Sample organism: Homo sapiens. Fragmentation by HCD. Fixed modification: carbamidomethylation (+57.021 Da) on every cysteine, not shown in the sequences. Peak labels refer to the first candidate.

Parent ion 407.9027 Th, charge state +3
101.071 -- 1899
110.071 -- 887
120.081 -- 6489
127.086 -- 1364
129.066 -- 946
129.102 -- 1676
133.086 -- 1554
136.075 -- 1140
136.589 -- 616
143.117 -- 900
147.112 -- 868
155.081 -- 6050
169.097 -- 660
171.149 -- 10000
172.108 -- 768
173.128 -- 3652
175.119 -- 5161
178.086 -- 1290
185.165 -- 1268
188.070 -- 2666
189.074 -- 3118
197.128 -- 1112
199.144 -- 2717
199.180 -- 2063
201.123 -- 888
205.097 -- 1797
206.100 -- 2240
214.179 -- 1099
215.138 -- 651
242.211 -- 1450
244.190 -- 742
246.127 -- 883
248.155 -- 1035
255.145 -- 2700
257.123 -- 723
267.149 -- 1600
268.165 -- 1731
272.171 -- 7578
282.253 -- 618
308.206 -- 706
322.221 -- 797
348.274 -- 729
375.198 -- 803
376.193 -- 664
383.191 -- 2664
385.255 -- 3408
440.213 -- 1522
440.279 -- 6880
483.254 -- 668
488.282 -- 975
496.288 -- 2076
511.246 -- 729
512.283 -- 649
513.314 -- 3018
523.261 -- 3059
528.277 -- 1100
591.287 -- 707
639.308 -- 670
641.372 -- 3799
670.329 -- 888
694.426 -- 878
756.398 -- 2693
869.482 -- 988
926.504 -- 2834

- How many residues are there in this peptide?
  12 residues long.

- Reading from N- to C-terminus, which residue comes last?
  Arginine, written R.

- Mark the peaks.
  {"175.119": "y1", "272.171": "y2", "136.589": "y2^2", "385.255": "y3", "513.314": "y4", "641.372": "y6", "756.398": "y7", "869.482": "y8", "926.504": "y9", "512.283": "y10^2", "199.144": "b2", "255.145": "y2-17", "496.288": "y4-17", "171.149": "a2", "257.123": "GAQ internal", "268.165": "PGL internal", "383.191": "PGLD internal", "440.213": "PGLDG internal", "101.071": "Q immonium"}

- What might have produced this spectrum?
  VVPGLDGAQIPR, probability 99%

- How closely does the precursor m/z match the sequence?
  The calculated m/z equals 407.9032; accordingly, the error equals -1.2 ppm.

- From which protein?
  Fatty acid synthase (FASN, P49327), residues 1160 to 1171.

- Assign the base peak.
  For m/z 171.149, the assignment is a2: the first 2 residues (VV), charge 1+, minus CO.